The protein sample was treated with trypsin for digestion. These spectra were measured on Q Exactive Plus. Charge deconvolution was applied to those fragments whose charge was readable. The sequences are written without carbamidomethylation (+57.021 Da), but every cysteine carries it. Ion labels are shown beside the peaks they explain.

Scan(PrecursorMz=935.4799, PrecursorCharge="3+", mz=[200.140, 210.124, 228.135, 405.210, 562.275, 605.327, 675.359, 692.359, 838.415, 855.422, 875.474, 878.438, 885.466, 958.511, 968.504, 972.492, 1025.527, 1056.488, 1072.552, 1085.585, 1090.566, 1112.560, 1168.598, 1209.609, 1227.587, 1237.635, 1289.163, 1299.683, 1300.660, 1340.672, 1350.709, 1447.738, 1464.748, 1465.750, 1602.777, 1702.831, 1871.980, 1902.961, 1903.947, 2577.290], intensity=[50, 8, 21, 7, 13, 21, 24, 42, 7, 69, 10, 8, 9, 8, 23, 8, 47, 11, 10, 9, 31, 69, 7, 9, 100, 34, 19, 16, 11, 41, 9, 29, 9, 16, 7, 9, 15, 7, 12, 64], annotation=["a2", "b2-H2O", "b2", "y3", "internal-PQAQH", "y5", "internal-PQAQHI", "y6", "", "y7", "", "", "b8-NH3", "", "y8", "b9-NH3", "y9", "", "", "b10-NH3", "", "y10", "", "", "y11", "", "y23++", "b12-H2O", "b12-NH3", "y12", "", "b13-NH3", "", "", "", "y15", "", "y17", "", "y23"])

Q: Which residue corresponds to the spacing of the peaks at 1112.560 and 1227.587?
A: Difference 115.027, in line with aspartate (D) (residue mass 115.027).

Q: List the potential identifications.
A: QVPQAQHISLTNFLDSGLYSSLTER (99%)

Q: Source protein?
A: PTS system mannitol-specific EIICBA component (HWQ14_05960, A0A7H8UBJ2), residues 440 to 464.